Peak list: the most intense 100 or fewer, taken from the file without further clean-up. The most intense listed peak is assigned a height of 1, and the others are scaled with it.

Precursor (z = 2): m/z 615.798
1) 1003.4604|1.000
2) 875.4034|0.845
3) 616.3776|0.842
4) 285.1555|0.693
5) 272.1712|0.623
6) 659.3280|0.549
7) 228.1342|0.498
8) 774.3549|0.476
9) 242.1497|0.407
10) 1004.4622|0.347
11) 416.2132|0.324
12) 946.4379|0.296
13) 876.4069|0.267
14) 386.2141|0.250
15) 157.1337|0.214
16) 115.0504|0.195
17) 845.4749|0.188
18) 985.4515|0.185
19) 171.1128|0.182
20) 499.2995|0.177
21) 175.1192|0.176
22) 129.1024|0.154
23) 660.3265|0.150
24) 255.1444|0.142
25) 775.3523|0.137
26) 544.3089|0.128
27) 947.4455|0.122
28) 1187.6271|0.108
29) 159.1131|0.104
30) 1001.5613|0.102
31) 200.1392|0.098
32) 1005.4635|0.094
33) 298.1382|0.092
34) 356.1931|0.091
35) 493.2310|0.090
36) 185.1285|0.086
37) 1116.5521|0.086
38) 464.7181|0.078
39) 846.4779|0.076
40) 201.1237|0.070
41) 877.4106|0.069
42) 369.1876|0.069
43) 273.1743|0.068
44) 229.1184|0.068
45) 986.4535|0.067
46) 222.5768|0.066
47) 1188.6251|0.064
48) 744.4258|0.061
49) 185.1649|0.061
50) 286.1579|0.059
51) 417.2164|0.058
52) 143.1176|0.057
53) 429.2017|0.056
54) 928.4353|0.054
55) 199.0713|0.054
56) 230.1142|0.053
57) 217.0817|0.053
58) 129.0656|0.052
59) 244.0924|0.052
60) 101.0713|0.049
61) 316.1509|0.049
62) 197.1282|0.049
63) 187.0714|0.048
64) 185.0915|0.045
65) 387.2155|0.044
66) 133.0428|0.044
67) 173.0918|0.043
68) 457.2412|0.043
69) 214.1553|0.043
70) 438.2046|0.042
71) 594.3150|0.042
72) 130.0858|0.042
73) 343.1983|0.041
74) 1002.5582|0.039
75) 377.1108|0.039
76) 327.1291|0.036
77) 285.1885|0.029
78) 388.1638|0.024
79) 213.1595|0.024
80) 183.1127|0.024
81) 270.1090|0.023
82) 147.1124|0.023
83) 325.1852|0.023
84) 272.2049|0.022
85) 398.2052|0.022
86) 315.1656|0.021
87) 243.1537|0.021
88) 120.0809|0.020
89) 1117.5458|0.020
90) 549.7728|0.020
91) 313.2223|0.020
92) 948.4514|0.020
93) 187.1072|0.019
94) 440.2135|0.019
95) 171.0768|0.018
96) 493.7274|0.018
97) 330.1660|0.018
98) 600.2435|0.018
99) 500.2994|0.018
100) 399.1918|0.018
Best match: (+43.01)-ALGATDC(+57.02)LNPR, 99%
Chemical formula: C49H83N17O18S
Calculated monoisotopic mass: 1229.5823 Da
Bond coverage: 10 of 10
Protein: All-trans-retinol dehydrogenase [NAD(+)] ADH4 (ADH4, P08319)
Location: 240-250
Annotation:
ion	m/z
y1	175.1192
y2	272.1712
y3	386.2141
y4	499.2995
y5	659.3280
y5^2	330.1660
y6	774.3549
y7	875.4034
y7^2	438.2046
y8	946.4379
y9	1003.4604
y10	1116.5521
b1	115.0504
b2	228.1342
b3	285.1555
b4	356.1931
b5	457.2412
y2-17	255.1444
y3-17	369.1876
y7-18^2	429.2017
y8-18	928.4353
y8-18^2	464.7181
y9-18	985.4515
y9-18^2	493.2310
y10-18^2	549.7728
a2	200.1392
int(GA-28)	101.0713
int(GA)	129.0656
int(LG-28)	143.1176
int(LG)	171.1128
int(AT)	173.0918
int(TD-18)	199.0713
int(TD)	217.0817
int(GAT)	230.1142
int(LGA)	242.1497
int(LNP)	325.1852
int(LGAT)	343.1983
int(TDC(+57.02))	377.1108
int(C(+57.02)LN)	388.1638
imm(C(cam))	133.0428
int(LGA) isotope	243.1537
y2 isotope	273.1743
b3 isotope	286.1579
y3 isotope	387.2155
y4 isotope	500.2994
y5 isotope	660.3265
y6 isotope	775.3523
y7 isotope	876.4069
y7 2nd isotope	877.4106
y8 isotope	947.4455
y8 2nd isotope	948.4514
y9-18 isotope	986.4535
y9 isotope	1004.4622
y9 2nd isotope	1005.4635
y10 isotope	1117.5458

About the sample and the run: The origin of the sample is Homo sapiens. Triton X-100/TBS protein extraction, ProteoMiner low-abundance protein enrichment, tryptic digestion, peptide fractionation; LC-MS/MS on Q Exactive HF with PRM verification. Proteins were cut into peptides with trypsin. Peptide fragmentation: HCD.